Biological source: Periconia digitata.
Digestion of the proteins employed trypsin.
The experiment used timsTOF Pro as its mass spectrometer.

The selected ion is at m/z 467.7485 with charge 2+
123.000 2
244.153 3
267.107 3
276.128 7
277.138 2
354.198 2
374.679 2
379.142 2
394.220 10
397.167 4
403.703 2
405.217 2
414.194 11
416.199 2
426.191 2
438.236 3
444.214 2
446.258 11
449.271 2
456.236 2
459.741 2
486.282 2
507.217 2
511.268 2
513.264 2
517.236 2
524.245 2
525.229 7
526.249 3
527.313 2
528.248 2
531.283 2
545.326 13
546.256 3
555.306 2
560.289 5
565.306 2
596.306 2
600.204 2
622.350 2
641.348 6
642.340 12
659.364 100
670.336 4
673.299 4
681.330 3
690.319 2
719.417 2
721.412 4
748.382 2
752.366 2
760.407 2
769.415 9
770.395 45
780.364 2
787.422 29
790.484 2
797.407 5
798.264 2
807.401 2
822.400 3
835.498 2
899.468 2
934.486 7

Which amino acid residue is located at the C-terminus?
The residue is lysine (K).

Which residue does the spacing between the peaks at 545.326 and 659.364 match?
The step is 114.038; asparagine (N) has residue mass 114.043 and matches it.

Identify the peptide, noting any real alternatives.
FQNVAEVK [0.99]

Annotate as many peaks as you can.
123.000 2 none
244.153 3 none
267.107 3 none
276.128 7 b2
277.138 2 none
354.198 2 none
374.679 2 none
379.142 2 none
394.220 10 y7^2+
397.167 4 none
403.703 2 none
405.217 2 none
414.194 11 int(NVAE)
416.199 2 none
426.191 2 none
438.236 3 none
444.214 2 none
446.258 11 y4
449.271 2 none
456.236 2 none
459.741 2 none
486.282 2 none
507.217 2 none
511.268 2 none
513.264 2 none
517.236 2 none
524.245 2 none
525.229 7 none
526.249 3 none
527.313 2 y5-H2O
528.248 2 none
531.283 2 none
545.326 13 y5
546.256 3 none
555.306 2 none
560.289 5 b5
565.306 2 none
596.306 2 none
600.204 2 none
622.350 2 none
641.348 6 y6-H2O
642.340 12 y6-NH3
659.364 100 y6
670.336 4 none
673.299 4 none
681.330 3 none
690.319 2 none
719.417 2 none
721.412 4 none
748.382 2 none
752.366 2 none
760.407 2 none
769.415 9 y7-H2O
770.395 45 b7-H2O
780.364 2 none
787.422 29 y7
790.484 2 none
797.407 5 none
798.264 2 none
807.401 2 none
822.400 3 none
835.498 2 none
899.468 2 none
934.486 7 none

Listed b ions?
b2 and b5.

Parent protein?
Uricase (PDIGIT_LOCUS13521, A0A9W4UQQ3), residues 192 to 199.

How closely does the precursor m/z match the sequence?
The m/z should be 467.7533 in theory, so the error is -10.2 ppm.

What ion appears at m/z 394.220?
At m/z 394.220 the ion is y7^2+, which denotes the last 7 residues (QNVAEVK), charge 2+.